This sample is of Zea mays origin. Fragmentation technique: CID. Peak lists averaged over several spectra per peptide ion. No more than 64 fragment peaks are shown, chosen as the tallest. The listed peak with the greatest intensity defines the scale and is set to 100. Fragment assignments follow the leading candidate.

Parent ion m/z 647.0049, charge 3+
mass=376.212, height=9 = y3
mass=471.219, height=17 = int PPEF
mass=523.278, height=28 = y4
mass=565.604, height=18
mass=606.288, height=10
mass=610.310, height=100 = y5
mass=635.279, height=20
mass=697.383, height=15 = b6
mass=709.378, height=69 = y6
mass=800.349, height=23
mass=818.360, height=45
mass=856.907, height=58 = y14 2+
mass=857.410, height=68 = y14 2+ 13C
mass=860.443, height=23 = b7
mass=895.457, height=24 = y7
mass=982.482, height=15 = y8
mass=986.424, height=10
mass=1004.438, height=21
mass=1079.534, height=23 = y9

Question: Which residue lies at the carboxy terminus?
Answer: Lysine, i.e. K.

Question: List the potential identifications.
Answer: LIPPEFYPSWVSFTQK, probability 0.99

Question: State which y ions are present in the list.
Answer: y3, y4, y5, y6, y7, y8, y9 and y14.